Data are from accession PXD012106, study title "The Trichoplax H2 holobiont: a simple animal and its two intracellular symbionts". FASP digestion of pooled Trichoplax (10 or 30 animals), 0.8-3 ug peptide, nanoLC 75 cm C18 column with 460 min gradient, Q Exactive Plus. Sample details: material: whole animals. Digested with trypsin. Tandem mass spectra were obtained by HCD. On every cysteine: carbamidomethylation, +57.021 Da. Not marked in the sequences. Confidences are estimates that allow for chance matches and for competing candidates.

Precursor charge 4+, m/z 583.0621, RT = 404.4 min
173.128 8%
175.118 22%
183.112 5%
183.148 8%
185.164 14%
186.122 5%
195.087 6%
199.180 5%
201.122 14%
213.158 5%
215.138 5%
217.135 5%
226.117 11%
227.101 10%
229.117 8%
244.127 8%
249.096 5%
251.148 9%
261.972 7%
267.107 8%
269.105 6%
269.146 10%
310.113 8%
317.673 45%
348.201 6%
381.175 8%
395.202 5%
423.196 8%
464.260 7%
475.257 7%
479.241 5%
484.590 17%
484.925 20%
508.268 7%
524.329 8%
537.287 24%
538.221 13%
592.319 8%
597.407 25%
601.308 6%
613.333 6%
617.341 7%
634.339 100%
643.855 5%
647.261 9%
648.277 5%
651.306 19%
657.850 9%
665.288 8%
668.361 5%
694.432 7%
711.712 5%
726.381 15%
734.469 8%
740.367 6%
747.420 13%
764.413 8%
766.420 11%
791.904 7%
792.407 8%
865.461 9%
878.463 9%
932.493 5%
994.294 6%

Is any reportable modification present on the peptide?
None.

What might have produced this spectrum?
1. LDGHDLPDKLPIHMIPPQHR (confident, 99%)

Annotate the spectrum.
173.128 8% unassigned
175.118 22% y1+
183.112 5% unassigned
183.148 8% unassigned
185.164 14% unassigned
186.122 5% unassigned
195.087 6% int. GH
199.180 5% unassigned
201.122 14% a2+
213.158 5% unassigned
215.138 5% unassigned
217.135 5% unassigned
226.117 11% int. PQ
227.101 10% unassigned
229.117 8% b2+
244.127 8% int. DK
249.096 5% unassigned
251.148 9% int. IH
261.972 7% unassigned
267.107 8% unassigned
269.105 6% int. HM
269.146 10% y4++
310.113 8% int. DGH
317.673 45% y5++
348.201 6% int. PIH
381.175 8% unassigned
395.202 5% a4+
423.196 8% b4+
464.260 7% unassigned
475.257 7% unassigned
479.241 5% int. PIHM
484.590 17% b13+++
484.925 20% b13+++ 13C
508.268 7% y8++
524.329 8% unassigned
537.287 24% y4+
538.221 13% b5+
592.319 8% unassigned
597.407 25% unassigned
601.308 6% b11++
613.333 6% y10++
617.341 7% unassigned
634.339 100% y5+
643.855 5% unassigned
647.261 9% unassigned
648.277 5% unassigned
651.306 19% b6+
657.850 9% b12++
665.288 8% unassigned
668.361 5% unassigned
694.432 7% unassigned
711.712 5% unassigned
726.381 15% b13++
734.469 8% unassigned
740.367 6% unassigned
747.420 13% y6+
764.413 8% unassigned
766.420 11% unassigned
791.904 7% b14++
792.407 8% b14++ 13C
865.461 9% unassigned
878.463 9% y7+
932.493 5% unassigned
994.294 6% unassigned

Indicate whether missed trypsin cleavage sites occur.
1 left uncut: after K9.

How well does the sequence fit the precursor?
Theory gives m/z 583.0613; the error is then +1.4 ppm.

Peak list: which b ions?
b2, b4, b5, b6, b11, b12, b13 and b14.